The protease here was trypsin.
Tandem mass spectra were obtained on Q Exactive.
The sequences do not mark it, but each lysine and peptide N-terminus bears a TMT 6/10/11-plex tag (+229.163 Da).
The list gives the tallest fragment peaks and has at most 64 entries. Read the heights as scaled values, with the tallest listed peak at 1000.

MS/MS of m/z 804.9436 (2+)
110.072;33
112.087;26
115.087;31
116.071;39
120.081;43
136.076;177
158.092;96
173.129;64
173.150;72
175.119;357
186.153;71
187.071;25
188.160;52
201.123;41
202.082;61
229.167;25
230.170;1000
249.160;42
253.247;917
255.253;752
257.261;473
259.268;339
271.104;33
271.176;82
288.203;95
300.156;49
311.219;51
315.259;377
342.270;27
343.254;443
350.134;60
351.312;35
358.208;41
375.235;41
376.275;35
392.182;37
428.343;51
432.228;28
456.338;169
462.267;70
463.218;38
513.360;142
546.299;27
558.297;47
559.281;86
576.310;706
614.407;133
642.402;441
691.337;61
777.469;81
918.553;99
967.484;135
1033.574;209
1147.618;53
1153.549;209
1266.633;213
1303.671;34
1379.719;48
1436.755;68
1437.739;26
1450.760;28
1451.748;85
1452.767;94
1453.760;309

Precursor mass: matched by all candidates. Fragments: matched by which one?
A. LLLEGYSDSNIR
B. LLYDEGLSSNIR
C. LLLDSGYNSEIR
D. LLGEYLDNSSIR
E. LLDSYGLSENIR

The answer is LLGEYLDNSSIR, option D.

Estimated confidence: 99%
Peak assignments: {"112.087": "imm. R-NH3", "136.076": "imm. Y", "158.092": "y1-NH3", "173.129": "int(SI-CO)", "175.119": "y1", "187.071": "int(GE)", "201.123": "int(SI)", "202.082": "int(NS)", "230.170": "whole tag", "271.176": "y2-NH3", "288.203": "y2", "300.156": "int(LGE)", "315.259": "a1", "343.254": "b1", "350.134": "int(GEY)", "358.208": "y3-NH3", "375.235": "y3", "392.182": "int(YLD)", "428.343": "a2", "456.338": "b2", "462.267": "y4", "463.218": "int(LGEY)", "513.360": "b3", "558.297": "y5-H2O", "559.281": "y5-NH3", "576.310": "y5", "614.407": "a4", "642.402": "b4", "691.337": "y6", "918.553": "b6", "967.484": "y8", "1033.574": "b7", "1147.618": "b8", "1153.549": "y10", "1266.633": "y11", "1303.671": "b10-H2O"}